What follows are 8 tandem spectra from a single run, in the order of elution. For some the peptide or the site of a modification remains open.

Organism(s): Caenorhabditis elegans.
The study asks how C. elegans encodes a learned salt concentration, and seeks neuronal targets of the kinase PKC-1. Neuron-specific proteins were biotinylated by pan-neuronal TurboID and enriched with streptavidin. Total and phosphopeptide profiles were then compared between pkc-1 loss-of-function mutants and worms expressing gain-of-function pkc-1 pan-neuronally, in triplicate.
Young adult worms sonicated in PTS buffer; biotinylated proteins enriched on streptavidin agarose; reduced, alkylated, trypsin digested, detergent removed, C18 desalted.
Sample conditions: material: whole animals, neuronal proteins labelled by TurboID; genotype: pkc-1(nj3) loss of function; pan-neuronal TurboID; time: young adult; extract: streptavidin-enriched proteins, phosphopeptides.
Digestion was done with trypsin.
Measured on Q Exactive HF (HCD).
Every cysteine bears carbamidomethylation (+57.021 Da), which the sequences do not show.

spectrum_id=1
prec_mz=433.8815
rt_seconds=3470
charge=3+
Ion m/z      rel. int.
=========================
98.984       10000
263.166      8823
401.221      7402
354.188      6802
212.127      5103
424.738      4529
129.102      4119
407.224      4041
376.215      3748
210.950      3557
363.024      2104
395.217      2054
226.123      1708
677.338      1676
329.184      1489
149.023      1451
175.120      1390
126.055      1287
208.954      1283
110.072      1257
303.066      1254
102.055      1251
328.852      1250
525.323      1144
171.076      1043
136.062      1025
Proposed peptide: RGAS[+79.9663]PPEPPRR
Certainty: 0.80
Neutral mass: 1298.623 Da
Interpreted peaks: 102.055 (immonium E); 175.120 (y1); 226.123 (b5-98^2); 263.166 (y4^2); 354.188 (b4-98); 376.215 (y6^2); 401.221 (p-98^3); 424.738 (y7^2); 525.323 (y4); 677.338 (b7-98)

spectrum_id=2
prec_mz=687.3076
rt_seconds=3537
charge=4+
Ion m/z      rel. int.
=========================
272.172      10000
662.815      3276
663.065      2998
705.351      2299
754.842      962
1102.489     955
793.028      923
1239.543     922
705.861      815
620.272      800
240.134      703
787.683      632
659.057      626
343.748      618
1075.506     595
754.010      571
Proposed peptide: no confident match
Neutral mass: 2745.201 Da

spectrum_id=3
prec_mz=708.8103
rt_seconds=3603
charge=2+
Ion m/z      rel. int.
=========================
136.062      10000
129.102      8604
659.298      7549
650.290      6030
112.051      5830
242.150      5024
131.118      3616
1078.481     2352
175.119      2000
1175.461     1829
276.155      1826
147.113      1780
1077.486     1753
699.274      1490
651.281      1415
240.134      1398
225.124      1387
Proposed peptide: unidentified
Neutral mass: 1415.606 Da

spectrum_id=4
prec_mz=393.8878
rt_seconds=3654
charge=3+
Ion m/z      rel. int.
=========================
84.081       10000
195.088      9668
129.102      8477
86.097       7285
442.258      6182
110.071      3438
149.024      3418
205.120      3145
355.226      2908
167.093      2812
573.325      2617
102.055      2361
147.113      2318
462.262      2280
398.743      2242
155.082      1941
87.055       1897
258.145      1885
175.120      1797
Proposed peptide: unassigned
Neutral mass: 1178.642 Da

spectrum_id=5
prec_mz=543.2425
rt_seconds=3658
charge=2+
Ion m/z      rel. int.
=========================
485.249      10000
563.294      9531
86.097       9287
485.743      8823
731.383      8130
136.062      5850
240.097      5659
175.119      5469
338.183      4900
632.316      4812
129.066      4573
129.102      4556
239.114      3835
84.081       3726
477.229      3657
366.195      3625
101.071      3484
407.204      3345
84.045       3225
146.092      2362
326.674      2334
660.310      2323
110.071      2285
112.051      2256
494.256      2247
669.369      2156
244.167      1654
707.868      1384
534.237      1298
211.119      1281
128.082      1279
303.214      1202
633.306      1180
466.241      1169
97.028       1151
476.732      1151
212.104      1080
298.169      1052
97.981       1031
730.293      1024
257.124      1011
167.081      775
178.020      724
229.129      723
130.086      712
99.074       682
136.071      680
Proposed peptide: QQVS[+79.9663]PQYR
Certainty: 0.98
Organism: Caenorhabditis elegans
Neutral mass: 1084.470 Da
Interpreted peaks: 84.045 (immonium Q-17); 101.071 (a1); 175.119 (y1); 229.129 (a2); 239.114 (b2-18); 240.097 (b2-17); 257.124 (b2); 338.183 (y2); 366.195 (y6-98^2); 466.241 (y3); 494.256 (p-98^2); 534.237 (p-18^2); 563.294 (y4); 632.316 (y5-98); 730.293 (y5); 731.383 (y6-98)

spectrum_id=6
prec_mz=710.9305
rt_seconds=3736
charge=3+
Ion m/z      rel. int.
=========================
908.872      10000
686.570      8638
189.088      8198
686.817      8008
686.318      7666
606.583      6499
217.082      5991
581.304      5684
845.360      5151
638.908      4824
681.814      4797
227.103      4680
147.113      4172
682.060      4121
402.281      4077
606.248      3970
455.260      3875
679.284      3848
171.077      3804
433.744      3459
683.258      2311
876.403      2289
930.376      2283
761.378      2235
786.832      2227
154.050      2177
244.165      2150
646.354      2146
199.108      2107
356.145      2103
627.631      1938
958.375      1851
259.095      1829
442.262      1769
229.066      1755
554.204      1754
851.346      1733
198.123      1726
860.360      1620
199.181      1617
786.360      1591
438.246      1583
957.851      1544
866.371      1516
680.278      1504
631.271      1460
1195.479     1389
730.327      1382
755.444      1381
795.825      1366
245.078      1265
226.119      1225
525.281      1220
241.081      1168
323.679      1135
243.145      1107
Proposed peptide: unidentified
Neutral mass: 2129.770 Da

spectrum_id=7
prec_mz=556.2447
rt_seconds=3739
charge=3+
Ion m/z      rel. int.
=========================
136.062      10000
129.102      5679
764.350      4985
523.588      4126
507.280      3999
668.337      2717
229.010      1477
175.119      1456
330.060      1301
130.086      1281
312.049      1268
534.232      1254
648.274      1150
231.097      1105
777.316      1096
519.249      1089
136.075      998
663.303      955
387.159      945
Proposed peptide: no reliable match
Neutral mass: 1665.712 Da

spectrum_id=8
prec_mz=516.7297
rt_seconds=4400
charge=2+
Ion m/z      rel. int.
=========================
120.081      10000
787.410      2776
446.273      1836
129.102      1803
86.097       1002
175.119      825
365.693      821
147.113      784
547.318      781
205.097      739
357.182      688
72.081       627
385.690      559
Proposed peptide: FGS[+79.9663]NTSLAR
Certainty: 0.90
Organism: Caenorhabditis elegans
Neutral mass: 1031.445 Da
Interpreted peaks: 86.097 (immonium L/I); 120.081 (immonium F); 175.119 (y1); 205.097 (b2); 365.693 (y7-98^2); 446.273 (y4); 547.318 (y5); 787.410 (y8-98)